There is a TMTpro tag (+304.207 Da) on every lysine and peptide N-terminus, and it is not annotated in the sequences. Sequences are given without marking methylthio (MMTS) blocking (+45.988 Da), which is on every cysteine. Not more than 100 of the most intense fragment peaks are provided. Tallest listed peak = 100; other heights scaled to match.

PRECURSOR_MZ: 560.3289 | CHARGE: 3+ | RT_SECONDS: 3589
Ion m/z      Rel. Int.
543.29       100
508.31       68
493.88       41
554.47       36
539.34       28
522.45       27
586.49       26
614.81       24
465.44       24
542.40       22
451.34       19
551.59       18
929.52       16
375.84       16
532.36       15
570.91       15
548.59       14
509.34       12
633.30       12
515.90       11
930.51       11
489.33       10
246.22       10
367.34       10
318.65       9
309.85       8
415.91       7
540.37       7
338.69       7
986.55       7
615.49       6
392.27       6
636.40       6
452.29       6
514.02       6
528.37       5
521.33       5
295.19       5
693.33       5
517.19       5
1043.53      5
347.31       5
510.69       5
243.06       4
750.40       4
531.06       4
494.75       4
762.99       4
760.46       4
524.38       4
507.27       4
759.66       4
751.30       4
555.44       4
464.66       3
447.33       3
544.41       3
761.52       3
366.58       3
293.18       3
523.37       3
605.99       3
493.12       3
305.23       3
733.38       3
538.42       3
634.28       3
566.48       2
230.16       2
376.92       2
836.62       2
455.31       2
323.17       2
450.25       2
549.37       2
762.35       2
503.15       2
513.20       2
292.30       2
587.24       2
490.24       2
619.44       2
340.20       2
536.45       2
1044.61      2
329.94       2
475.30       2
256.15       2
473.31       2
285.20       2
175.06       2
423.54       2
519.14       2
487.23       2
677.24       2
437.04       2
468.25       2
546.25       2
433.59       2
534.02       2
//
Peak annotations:
y1 +K 451.34
y2 +G 508.31
y4 +GQ 693.33
y5 +G 750.40
y5^2+ 375.84
y9^2+ 570.91
b2 +FS 539.34
b4 +PP 733.38
b6 +PV 929.52
b6^2+ 465.44
b7 +G 986.55
b7^2+ 493.88
b9^2+ +GQ 586.49
b2-18 521.33
y3^2+ or b3^2+ 318.65
b4^2+ or y5-17^2+ 367.34
y8^2+ or b8^2+ 522.45
b10^2+ or y10^2+ 614.81
p-18^3+ 554.47
y2 iso1 509.34
b2 iso1 540.37
b6 iso1 930.51
Proposed peptide: FSPPPVGGQGK
Assignment confidence: almost certain
Formula: C65[13C]14H125N15[15N]4O20; Monoisotopic mass: 1677.9699 Da; Intensity explained: 49%; Bond coverage: 6 of 10; From protein: Protein TANC2 (TANC2, Q9HCD6); Observed mass: 1677.965 Da; Order not fixed by the main ion series: F1-S2, P5-V6, G8-Q9

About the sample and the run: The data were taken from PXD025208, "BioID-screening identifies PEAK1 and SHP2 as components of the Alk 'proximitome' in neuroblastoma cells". Sample from Homo sapiens. Experimental condition: strain: neuroblastoma cell line expressing inducible ALK-BirA*; material: cells; extract: streptavidin pull-down of biotinylated proteins. For digestion, trypsin was used. Which instrument and fragmentation? Orbitrap Fusion Lumos and CID. MS2 resolution: low (0.5 m/z tolerance).